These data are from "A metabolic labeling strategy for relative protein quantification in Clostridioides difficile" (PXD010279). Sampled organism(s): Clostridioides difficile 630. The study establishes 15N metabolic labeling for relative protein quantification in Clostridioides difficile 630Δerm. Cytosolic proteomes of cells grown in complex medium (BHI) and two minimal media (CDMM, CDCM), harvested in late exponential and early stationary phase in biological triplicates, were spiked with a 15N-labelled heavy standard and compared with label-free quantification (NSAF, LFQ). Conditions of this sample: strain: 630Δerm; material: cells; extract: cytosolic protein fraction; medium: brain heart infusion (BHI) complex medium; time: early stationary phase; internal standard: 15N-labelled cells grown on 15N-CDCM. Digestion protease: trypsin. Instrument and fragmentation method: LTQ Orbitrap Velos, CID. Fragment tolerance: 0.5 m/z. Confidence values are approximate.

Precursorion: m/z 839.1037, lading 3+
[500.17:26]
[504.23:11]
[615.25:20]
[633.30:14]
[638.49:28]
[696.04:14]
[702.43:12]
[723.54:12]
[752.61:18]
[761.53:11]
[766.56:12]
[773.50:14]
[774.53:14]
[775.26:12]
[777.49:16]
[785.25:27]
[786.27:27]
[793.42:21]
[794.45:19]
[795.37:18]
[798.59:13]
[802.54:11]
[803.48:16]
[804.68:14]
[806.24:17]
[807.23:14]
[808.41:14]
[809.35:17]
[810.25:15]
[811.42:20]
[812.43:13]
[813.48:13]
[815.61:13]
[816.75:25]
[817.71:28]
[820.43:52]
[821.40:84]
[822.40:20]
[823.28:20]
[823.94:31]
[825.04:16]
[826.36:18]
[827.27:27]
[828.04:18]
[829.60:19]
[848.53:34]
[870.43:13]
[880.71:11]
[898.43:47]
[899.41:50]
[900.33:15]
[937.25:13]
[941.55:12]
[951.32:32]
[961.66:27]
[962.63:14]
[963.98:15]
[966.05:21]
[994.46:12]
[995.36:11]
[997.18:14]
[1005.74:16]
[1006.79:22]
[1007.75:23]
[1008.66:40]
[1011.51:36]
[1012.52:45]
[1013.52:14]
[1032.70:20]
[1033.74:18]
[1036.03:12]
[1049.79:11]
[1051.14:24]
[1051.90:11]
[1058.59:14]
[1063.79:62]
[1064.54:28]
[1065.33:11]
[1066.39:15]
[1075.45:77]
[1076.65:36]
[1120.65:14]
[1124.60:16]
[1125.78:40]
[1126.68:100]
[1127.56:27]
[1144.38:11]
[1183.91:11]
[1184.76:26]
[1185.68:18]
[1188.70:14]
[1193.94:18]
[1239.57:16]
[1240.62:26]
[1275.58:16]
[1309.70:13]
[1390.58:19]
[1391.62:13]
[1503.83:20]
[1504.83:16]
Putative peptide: RLDDN[Deamidated]GNIILDSINISKEDLEK 70%; RLDDNGN[Deamidated]IILDSINISKEDLEK 10%; RLDDNGNIILDSINISKEDLEK as its M+1 isotope 10%
Source protein: Glutamine--fructose-6-phosphate aminotransferase [isomerizing] (glmS, Q18CK9); Species: Clostridioides difficile; Measured neutral mass: 2514.289 Da
Fragment assignments, assuming the first:
500.17  b_4
504.23  y_4
615.25  b_5
633.30  y_5
638.49  y_11++
696.04  y_12++
752.61  y_13++
761.53  y_6
786.27  b_7
848.53  y_7
899.41  b_8
900.33  b_8 iso1
951.32  y_17++
961.66  y_8
962.63  y_8 iso1
994.46  b_9-H2O
1006.79  b_18++
1008.66  y_18++
1012.52  b_9
1013.52  b_9 iso1
1063.79  b_19++
1075.45  y_9
1120.65  b_20++
1125.78  b_10
1188.70  y_10
1240.62  b_11
1275.58  y_11
1390.58  y_12
1391.62  y_12 iso1
1503.83  y_13
1504.83  y_13 iso1